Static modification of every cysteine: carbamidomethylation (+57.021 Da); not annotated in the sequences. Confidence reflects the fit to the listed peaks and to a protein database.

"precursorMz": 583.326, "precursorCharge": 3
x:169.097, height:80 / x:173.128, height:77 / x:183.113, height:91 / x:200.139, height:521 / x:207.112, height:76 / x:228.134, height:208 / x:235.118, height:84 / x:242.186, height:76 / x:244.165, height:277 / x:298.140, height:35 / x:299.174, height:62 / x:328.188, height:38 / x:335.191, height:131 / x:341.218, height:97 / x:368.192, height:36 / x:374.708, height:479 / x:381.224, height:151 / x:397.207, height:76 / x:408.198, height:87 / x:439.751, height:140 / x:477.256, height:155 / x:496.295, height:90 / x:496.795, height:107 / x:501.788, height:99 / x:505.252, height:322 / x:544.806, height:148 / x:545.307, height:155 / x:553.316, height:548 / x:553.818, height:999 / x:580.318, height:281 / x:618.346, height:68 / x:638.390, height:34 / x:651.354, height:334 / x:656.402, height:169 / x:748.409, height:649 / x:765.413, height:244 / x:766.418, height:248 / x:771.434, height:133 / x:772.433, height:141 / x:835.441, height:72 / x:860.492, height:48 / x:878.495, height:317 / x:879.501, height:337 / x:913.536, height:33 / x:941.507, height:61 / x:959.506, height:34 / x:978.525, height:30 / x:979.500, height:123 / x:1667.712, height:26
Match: LKVDLSLGSSPAAQHPK
Reliability: 0.99
Also possible: n/a
Formula: C77H130N22O24; Explained intensity: 36%; Cleavages seen: 9 of 16; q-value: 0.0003; Protein: Complement C3 isoform X1 (LOC106564830, A0A1S3L7F1); Measured neutral mass: 1746.956 Da; Order taken from the database: L1-K2, V3-S6, G8-S9, A13-Q14, P16-K17
Assignments:
748.409  y7
374.708  y7++
651.354  y6
505.252  PAAQH internal
580.318  y5
244.165  y2
656.402  b6
381.224  y3
979.500  y10
408.198  AAQH internal
242.186  b2
835.441  y8
328.188  VDL internal
368.192  PAAQ internal
638.390  b6-H2O
913.536  b9

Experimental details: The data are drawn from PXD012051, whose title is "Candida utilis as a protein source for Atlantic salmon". Sample organism: Salmo salar. Conditions of this sample: material: blood plasma. Digestion enzyme: trypsin. Spectrometer: Q Exactive.